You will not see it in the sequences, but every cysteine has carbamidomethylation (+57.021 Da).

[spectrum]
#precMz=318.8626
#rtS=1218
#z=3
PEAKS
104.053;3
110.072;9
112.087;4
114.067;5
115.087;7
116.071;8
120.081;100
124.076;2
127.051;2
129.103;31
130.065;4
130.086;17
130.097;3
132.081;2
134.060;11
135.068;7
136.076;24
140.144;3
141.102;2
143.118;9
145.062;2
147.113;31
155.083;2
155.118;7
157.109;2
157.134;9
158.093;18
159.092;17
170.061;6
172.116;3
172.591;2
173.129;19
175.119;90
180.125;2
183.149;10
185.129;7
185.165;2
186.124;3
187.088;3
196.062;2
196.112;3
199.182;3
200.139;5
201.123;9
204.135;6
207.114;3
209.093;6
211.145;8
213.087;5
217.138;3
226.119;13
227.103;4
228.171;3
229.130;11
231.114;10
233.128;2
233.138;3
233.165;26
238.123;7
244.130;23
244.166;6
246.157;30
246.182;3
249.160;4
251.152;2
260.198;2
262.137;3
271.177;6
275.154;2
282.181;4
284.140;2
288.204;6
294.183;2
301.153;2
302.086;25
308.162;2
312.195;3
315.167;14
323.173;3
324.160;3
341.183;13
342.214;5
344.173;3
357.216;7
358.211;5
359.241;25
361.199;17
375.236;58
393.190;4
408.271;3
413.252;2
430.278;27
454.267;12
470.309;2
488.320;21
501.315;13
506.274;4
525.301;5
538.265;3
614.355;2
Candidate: KDPLAALAR
Est. probability: 0.99
Lower-ranked matches: nothing close
Bonds covered: 7 of 8 | Protein's organism: Homo sapiens
Assigned peaks:
  175.119 y1
  246.157 y2
  359.241 y3
  180.125 y3²⁺
  430.278 y4
  501.315 y5
  244.130 b2
  341.183 b3
  454.267 b4
  525.301 b5
  157.109 y1-H2O
  158.093 y1-NH3
  229.130 y2-NH3
  342.214 y3-NH3
  413.252 y4-NH3
  226.119 b2-H2O
  227.103 b2-NH3
  323.173 b3-H2O
  282.181 internal PLA
  112.087 immonium R-NH3

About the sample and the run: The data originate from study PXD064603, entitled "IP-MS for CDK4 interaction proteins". The specimen is from Homo sapiens. The sample: strain: HEK-293T; material: cells; genotype: Flag-CDK4 overexpression; treatment: anti-Flag immunoprecipitation; time: 48 h after transfection; extract: Flag M2-agarose pull-down, SDS-PAGE. Proteins were proteolysed with trypsin. Acquisition: HCD on Orbitrap Fusion Lumos.